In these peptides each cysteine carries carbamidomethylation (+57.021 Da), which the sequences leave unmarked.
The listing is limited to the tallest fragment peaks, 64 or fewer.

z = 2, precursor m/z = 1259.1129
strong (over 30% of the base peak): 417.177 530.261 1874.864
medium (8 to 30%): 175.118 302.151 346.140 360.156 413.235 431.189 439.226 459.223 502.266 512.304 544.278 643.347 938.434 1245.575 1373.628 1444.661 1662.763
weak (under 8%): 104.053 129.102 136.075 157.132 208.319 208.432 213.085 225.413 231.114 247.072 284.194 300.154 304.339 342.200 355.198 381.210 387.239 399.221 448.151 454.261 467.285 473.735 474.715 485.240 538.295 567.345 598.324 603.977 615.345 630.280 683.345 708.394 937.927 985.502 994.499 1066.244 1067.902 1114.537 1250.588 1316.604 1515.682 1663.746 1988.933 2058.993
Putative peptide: LDMVAIPDFAAGAMENYGLVTYR
Probability: 0.99
Mods: none | Chemical formula: C113H173N27O34S2 | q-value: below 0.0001 | From protein: Aminopeptidase (AXG93_1193s1200, A0A176WNE6) | Position in protein: 304-326 | Protein's organism: Marchantia polymorpha | Measured neutral mass: 2516.211 Da | Order taken from the database: L1-M3, P7-D8, F9-A10, N16-Y17, G18-L19, T21-Y22
Peak assignments: imm(M) at 104.053, imm(Y) at 136.075, y(1) at 175.118, internal-PD at 213.085, internal-MV at 231.114, internal-DM at 247.072, internal-VAI at 284.194, internal-MVA at 302.151, internal-DMV at 346.140, b(3) at 360.156, internal-DMVA at 417.177, internal-PDFA at 431.189, y(3) at 439.226, b(4) at 459.223, a(5) at 502.266, b(5) at 530.261, y(4) at 538.295, a(6) at 615.345, b(6) at 643.347, y(6) at 708.394, y(17)++ at 937.927, y(17)++ isotope at 938.434, y(8) at 985.502, y(18)++ at 994.499, y(9) at 1114.537, y(10) at 1245.575, p-NH3++ at 1250.588, y(11) at 1316.604, y(12) at 1373.628, y(13) at 1444.661, y(15) at 1662.763, y(17) at 1874.864, y(19) at 2058.993

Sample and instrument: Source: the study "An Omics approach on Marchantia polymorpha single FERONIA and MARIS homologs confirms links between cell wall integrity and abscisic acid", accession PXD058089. The sample analysed here came from Marchantia polymorpha. Sample details: run type: fraction series; material: thallus with rhizoids; pooled conditions: Tak-1, Tak-2, Mpfer-1, Mpmri-1; extract: strong cation exchange fractionation; fraction: SCX fraction 8. The protease here was trypsin. Recorded with HCD fragmentation (instrument: Q Exactive Plus).